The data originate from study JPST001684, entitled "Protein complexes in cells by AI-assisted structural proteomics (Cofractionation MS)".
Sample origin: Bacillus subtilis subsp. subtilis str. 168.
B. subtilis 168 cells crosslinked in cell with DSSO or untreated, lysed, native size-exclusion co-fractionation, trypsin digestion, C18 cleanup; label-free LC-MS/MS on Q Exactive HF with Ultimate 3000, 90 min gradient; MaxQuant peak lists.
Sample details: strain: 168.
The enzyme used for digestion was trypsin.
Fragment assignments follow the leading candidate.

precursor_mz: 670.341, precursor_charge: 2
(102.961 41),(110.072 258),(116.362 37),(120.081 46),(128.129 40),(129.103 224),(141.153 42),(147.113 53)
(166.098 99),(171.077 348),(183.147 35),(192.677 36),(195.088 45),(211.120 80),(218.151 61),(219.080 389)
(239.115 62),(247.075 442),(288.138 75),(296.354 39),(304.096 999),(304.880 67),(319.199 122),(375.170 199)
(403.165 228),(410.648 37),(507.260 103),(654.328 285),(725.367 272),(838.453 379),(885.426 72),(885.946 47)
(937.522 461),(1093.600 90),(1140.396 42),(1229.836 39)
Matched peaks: 147.113: y1+ +K | 218.151: y2+ +A | 319.199: y3+ +T | 507.260: y5+ +GM | 654.328: y6+ +F | 725.367: y7+ +A | 838.453: y8+ +L | 937.522: y9+ +V | 1093.600: y11+ +GV | 247.075: b2+ +DM | 304.096: b3+ +G | 403.165: b4+ +V | 129.103: y1-H2O+ | 219.080: a2+ | 375.170: a4+ | 288.138: int MGV | 120.081: F immonium
Top hit: DMGVVLAFGMTAK (confidence 99%)
Explained intensity: 75%
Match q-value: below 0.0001
Order taken from the database: D1-M2, G9-M10